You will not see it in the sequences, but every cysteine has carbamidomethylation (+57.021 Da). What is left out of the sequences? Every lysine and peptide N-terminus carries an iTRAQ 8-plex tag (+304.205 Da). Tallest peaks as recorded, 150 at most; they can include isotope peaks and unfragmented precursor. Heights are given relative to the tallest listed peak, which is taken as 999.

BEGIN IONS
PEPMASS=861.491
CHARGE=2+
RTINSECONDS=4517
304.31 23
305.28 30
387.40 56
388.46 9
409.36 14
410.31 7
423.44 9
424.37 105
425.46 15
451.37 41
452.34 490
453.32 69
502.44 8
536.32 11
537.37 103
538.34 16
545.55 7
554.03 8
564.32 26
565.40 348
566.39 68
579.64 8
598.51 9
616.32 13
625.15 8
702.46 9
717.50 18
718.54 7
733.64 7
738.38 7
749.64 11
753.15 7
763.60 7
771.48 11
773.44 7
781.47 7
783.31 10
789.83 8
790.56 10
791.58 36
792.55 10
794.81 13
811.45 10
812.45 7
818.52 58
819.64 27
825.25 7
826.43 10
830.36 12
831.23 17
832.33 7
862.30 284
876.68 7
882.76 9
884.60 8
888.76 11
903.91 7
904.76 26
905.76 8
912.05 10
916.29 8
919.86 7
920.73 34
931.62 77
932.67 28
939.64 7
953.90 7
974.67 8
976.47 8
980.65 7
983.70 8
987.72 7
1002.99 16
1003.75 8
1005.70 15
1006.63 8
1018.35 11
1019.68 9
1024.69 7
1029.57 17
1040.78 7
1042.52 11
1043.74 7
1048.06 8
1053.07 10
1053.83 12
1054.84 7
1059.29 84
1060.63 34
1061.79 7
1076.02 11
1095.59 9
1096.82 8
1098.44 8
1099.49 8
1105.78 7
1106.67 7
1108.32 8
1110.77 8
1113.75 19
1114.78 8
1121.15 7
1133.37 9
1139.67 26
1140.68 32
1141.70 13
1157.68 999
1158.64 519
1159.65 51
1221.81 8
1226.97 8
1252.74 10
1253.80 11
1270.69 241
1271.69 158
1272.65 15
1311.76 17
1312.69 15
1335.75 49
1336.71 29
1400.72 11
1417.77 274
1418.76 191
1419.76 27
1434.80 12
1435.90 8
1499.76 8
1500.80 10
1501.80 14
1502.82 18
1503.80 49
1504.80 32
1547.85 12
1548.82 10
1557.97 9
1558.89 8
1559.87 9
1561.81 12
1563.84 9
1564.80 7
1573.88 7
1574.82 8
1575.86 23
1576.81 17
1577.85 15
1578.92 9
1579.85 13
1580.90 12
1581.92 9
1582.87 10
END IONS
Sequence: FIPEITTNDVLR
P(correct): 99%
Not ruled out: n/a
Modified residues: only the fixed ones
Elemental formula: C71[13C]7H128N19[15N]O23
Monoisotopic mass: 1720.9666 Da
Share of listed intensity explained: 70%
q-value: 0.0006
Protein: L-2-hydroxyglutarate dehydrogenase, mitochondrial (L2hgdh, D3ZVS2)
Explained peaks: 387.40 is y3; 388.46 is y3 13C; 424.37 is a1; 452.34 is b1; 453.32 is b1 13C; 537.37 is a2; 565.40 is b2; 566.39 is b2 13C; 791.58 is b4; 792.55 is b4 13C; 818.52 is y7; 819.64 is y7 13C; 904.76 is b5; 905.76 is b5 13C; 931.62 is y8; 932.67 is y8 13C; 1060.63 is y9; 1061.79 is y9 13C; 1139.67 is y10-18; 1140.68 is y10-17; 1141.70 is y10-17 13C; 1157.68 is y10; 1158.64 is y10 13C; 1270.69 is y11; 1271.69 is y11 13C; 1335.75 is b9; 1336.71 is b9 13C; 1417.77 is b10-17; 1418.76 is b10-17 13C

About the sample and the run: Origin (species): Rattus rattus. The sample: material: INS-1E insulinoma cells; strain: INS-1E. Enzyme: trypsin. These are CID spectra acquired on LTQ Orbitrap Velos. Low-resolution MS/MS; allow 0.5 m/z on fragment masses.